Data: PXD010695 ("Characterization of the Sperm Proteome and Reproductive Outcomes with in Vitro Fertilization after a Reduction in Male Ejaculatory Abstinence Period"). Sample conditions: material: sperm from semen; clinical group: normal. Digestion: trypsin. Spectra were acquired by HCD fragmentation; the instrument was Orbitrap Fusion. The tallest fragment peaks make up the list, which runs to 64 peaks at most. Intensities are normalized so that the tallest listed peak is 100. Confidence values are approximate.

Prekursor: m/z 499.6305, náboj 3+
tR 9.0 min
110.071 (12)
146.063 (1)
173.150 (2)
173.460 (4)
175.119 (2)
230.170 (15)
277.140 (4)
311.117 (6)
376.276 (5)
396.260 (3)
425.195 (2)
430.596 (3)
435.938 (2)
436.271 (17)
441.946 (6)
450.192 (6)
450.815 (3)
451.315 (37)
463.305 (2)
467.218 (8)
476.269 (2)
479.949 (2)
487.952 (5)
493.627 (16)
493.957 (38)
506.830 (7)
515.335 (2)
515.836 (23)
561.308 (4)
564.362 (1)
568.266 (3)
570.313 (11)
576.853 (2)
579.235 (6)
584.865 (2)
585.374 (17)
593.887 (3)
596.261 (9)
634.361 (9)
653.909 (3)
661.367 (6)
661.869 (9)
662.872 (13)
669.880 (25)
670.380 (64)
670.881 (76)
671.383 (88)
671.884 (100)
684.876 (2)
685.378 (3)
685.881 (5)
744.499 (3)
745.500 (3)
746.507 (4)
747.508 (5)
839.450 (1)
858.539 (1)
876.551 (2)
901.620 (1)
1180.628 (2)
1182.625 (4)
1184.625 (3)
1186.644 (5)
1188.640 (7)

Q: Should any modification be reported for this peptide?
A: Yes. To be listed: acetylation on the N-terminus, a TMT 6/10/11-plex tag on K7 and a TMT 6/10/11-plex tag on K8.

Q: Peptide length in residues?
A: It has 8 residues.

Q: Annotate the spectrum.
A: 110.07 = immonium H, 146.06 = a1, 230.17 = cleaved tag, 311.12 = b2, 376.28 = y1, 396.26 = y6^3, 441.95 = y7^3, 450.19 = b3-NH3, 451.32 = y4^2, 467.22 = b3, 493.63 = prec-H2O^3, 493.96 = prec-NH3^3, 506.83 = y5-H2O^2, 515.84 = y5^2, 561.31 = b7^2, 568.27 = a4, 579.24 = b4-NH3, 585.37 = y6-NH3^2, 593.89 = y6^2, 596.26 = b4, 653.91 = y7-NH3^2, 901.62 = y4

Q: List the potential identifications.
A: (+42.01)-MHREPAK(+229.16)K(+229.16)
Certainty: 0.98
Not ruled out: none